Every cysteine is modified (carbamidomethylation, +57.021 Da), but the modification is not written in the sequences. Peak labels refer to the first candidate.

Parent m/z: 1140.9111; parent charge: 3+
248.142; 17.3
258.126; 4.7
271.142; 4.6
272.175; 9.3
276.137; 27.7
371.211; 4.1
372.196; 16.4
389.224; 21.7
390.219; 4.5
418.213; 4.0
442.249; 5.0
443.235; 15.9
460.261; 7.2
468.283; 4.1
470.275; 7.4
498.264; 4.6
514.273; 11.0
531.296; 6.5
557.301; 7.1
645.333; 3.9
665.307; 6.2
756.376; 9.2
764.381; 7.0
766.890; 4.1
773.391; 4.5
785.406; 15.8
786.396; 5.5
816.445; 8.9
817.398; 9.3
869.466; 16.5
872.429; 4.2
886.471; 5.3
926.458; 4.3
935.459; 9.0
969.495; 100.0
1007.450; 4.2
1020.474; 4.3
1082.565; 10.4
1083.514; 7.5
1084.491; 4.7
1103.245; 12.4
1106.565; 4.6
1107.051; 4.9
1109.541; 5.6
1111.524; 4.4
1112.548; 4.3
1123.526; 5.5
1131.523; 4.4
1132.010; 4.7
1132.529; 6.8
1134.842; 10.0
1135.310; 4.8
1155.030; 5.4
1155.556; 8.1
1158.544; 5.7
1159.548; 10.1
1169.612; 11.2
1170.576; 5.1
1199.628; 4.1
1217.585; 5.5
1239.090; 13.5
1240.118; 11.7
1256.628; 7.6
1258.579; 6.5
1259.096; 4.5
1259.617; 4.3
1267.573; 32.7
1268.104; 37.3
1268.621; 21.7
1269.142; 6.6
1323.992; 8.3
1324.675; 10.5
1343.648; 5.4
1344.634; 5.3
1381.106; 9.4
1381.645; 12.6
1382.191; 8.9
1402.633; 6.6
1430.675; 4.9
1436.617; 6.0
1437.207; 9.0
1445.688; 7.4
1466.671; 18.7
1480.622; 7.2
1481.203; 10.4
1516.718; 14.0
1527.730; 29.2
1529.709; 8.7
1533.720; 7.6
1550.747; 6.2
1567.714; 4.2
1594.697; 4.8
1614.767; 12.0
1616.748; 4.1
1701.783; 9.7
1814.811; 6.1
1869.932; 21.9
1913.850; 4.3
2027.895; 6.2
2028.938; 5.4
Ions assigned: 272.18 y2 +PR; 470.28 y4 +PT; 557.30 y5 +S; 785.41 y7 +PM; 872.43 y8 +S; 969.50 y9 +P; 1082.57 y10 +L; 1169.61 y11 +S; 1256.63 y12 +S; 1343.65 y13 +S; 1430.68 y14 +S; 1527.73 y15 +P; 764.38 y15++; 1614.77 y16 +S; 1701.78 y17 +S; 1869.93 y19 +PA; 935.46 y19++; 1111.52 y23++; 1155.03 y24++ +S; 1239.09 y26++ +PA; 276.14 b2 +QF; 389.22 b3 +I; 460.26 b4 +A; 531.30 b5 +A; 773.39 b7 +QN; 886.47 b8 +L; 1550.75 b16; 1258.58 y27-H2O++; 1259.10 y27-NH3++; 258.13 b2-H2O; 371.21 b3-H2O; 372.20 b3-NH3; 442.25 b4-H2O; 443.24 b4-NH3; 514.27 b5-NH3; 756.38 b7-NH3; 869.47 b8-NH3; 926.46 b9-NH3; 1533.72 b16-NH3; 766.89 b16-H2O++; 1217.59 b26-NH3++; 1466.67 b31-H2O++; 248.14 a2; 271.14 internal-AAQ
Possible peptides:
1) QFIAAQNLGPASGHGTPASSPSSSSLPSPMSPTPR via the M+1 peak (very weak)
Neutral mass: 3419.711 Da (M+1 peak)

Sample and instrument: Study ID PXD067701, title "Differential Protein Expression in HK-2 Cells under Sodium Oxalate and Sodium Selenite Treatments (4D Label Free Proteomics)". Sample organism: Homo sapiens. Sample conditions: strain: HK-2; material: cells. Digestion: trypsin. Run on Q Exactive, fragmented with HCD.